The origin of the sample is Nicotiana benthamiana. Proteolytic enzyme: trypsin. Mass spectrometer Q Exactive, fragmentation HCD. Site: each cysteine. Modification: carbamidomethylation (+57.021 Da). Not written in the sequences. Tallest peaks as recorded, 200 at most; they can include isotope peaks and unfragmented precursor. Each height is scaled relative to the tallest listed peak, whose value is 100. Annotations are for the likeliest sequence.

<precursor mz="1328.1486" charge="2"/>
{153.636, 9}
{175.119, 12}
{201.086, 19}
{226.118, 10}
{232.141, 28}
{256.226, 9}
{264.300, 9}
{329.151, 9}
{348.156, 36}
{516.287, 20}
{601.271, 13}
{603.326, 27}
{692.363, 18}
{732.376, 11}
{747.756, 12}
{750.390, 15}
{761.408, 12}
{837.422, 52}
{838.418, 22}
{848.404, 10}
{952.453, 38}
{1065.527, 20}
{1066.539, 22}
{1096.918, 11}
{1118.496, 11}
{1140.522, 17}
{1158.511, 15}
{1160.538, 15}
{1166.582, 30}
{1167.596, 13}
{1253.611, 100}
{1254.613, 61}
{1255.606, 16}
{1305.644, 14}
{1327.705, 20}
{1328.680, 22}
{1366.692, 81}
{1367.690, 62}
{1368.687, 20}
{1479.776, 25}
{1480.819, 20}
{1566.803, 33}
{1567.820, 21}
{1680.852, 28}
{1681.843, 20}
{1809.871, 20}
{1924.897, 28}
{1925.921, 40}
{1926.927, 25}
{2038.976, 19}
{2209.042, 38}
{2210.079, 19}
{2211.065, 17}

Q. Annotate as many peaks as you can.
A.
y1: 175.119
b2: 201.086
y2: 232.141
b3: 348.156
y6: 516.287
b6-NH3: 601.271
y7: 603.326
y8-H2O: 732.376
y8: 750.390
y9: 837.422
y10: 952.453
y11: 1065.527
y11 isotope: 1066.539
b11-H2O: 1158.511
y12: 1166.582
y13: 1253.611
y13 isotope: 1254.613
y13 2nd isotope: 1255.606
y14: 1366.692
y14 isotope: 1367.690
y14 2nd isotope: 1368.687
y15: 1479.776
y16: 1566.803
y17: 1680.852
y17 isotope: 1681.843
y18: 1809.871
y19: 1924.897
y22: 2209.042

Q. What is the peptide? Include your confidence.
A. EAFVGNLDENSILSTLDSFSGGGIGR, 0.99